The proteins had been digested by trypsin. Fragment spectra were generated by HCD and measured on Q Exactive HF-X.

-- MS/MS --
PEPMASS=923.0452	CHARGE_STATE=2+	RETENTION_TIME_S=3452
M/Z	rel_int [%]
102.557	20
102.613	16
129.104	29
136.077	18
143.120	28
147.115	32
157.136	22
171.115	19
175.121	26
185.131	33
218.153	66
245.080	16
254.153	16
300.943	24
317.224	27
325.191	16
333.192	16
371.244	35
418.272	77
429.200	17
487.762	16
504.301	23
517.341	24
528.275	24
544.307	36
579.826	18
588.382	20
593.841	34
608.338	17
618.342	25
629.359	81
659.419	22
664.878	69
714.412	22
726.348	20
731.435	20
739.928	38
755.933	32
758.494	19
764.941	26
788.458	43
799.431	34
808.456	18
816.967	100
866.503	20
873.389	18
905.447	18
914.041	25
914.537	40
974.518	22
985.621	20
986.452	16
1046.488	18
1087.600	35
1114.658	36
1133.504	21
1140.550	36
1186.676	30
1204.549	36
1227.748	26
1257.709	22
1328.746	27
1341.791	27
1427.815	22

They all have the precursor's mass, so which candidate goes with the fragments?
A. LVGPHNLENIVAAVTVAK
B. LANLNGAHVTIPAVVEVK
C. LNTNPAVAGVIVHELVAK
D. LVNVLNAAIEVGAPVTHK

A, namely LVGPHNLENIVAAVTVAK. Matching b and y ions: 30 for A, 3 for B, 5 for C and 4 for D.

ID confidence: 0.99
Labelled peaks: 147.12 = y1+, 218.15 = y2+, 317.22 = y3+, 418.27 = y4+, 517.34 = y5+, 588.38 = y6+, 659.42 = y7+, 758.49 = y8+, 985.62 = y10+, 1114.66 = y11+, 1227.75 = y12+, 1341.79 = y13+, 739.93 = y14++, 788.46 = y15++, 816.97 = y16++, 866.50 = y17++, 504.30 = b5+, 618.34 = b6+, 731.44 = b7+, 974.52 = b9+, 487.76 = b9++, 1087.60 = b10+, 544.31 = b10++, 1186.68 = b11+, 593.84 = b11++, 1257.71 = b12+, 629.36 = b12++, 1328.75 = b13+, 664.88 = b13++, 1427.82 = b14+, 714.41 = b14++, 764.94 = b15++, 129.10 = y1-H2O+, 808.46 = y16-NH3++, 755.93 = b15-H2O++, 914.04 = prec-H2O++, 914.54 = prec-NH3++, 143.12 = int VA-CO, 171.12 = int VA, 254.15 = int VGP